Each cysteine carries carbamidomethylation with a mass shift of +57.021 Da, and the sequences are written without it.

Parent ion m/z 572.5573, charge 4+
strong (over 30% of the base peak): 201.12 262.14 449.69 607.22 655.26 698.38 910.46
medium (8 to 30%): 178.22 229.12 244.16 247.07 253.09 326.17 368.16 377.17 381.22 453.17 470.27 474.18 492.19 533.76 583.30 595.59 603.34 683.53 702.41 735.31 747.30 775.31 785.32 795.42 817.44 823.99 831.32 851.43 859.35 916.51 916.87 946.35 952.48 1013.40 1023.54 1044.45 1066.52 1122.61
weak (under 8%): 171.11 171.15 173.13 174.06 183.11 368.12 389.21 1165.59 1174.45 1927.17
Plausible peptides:
  DLARLEPDLVVNTGDNLAHPK, confident, 99%
Modifications: none | Monoisotopic mass: 2286.1968 Da | Precursor mass error: +1.4 ppm | Cleavages seen: 10 of 20 | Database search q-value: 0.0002
Assigned peaks: 201.12 a2, 229.12 b2, 244.16 y2, 326.17 int. PDL, 381.22 y3, 389.21 b7-H2O++, 470.27 int. ARLE, 533.76 y10++, 583.30 y11++, 698.38 b6, 851.43 y8, 910.46 b8, 952.48 y9, 1023.54 b9, 1066.52 y10, 1122.61 b10, 1165.59 y11

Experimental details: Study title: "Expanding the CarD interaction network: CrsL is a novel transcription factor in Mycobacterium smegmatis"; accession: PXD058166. In terms of species, the sample is from Mycolicibacterium smegmatis. Recorded for this sample: material: cells; genotype: wild type (untagged); time: stationary phase (24 h); medium: Middlebrook 7H9 with 0.2% glycerol and 0.05% Tween 80; extract: anti-FLAG immunoprecipitation eluate. Digestion enzyme: trypsin. Instrument used: Orbitrap Fusion Lumos. Fragmentation used: HCD.